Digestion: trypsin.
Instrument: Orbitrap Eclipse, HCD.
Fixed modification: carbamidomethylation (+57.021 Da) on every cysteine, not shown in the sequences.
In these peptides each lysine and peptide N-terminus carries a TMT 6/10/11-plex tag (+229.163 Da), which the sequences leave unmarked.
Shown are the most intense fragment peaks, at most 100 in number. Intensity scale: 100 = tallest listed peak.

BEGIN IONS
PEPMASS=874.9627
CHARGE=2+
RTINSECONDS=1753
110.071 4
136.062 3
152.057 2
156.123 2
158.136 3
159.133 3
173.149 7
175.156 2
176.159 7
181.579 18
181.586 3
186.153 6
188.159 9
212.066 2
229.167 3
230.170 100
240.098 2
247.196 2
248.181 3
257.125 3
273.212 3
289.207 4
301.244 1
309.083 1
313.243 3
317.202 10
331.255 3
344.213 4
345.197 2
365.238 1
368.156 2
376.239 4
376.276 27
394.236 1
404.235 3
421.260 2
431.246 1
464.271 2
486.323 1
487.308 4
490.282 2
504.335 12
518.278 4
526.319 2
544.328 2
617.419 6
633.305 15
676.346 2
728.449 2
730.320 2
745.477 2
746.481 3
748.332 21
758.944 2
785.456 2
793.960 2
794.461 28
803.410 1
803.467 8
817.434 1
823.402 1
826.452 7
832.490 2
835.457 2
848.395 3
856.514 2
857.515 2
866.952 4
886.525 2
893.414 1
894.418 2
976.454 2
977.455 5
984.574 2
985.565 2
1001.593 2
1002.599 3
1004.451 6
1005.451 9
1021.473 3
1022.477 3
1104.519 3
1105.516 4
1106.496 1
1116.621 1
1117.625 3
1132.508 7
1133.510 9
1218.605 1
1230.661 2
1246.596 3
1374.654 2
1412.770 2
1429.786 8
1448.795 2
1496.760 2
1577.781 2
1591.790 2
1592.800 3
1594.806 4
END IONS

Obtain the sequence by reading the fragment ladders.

Precursor m/z 874.9627, charge 2+, neutral mass 1747.911 Da.

Starting from water plus a proton (19.018), the y series reads from the C-terminus:
y1 376.276: +357.258 = K(+229.16)
y2 504.335: +128.059 = Q
y3 617.419: +113.084 = L/I
y4 745.477: +128.058 = Q
y6 1001.593: +256.116 = maybe Q + Q
y7 1116.621: +115.028 = D
Last y ion to MH+: 632.30 = residues not identified by this step

b series from the N-terminal end, starting value H+ (1.007):
b1 317.202: +316.195 = S with the terminal +229.16
b2 404.235: +87.033 = S
b3 518.278: +114.043 = N
b4 633.305: +115.027 = D
b5 748.332: +115.027 = D
b7 1004.451: +256.119 = maybe Q + Q
b8 1132.508: +128.057 = Q
Gap from the last b ion to MH+ - H2O: 598.40 = residues not identified by this step

Reading, N- to C-terminus: SSNDD[256.119 Da]QLQK (unresolved stretches are given as masses). L stands for leucine or isoleucine, which have the same mass.

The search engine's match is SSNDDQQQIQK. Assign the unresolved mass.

QQ accounts for the 256.119 gap (calc. 256.117).
Whole peptide: calculated 1747.911 Da, measured 1747.911.

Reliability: high
Peak assignments:
  230.170 intact tag
  289.207 a1
  317.202 b1
  376.239 a2
  376.276 y1
  404.235 b2
  486.323 y2-H2O
  487.308 y2-NH3
  490.282 a3
  504.335 y2
  518.278 b3
  617.419 y3
  633.305 b4
  728.449 y4-NH3
  730.320 b5-H2O
  745.477 y4
  748.332 b5
  856.514 y5-NH3
  976.454 a7
  984.574 y6-NH3
  1001.593 y6
  1004.451 b7
  1104.519 a8
  1116.621 y7
  1132.508 b8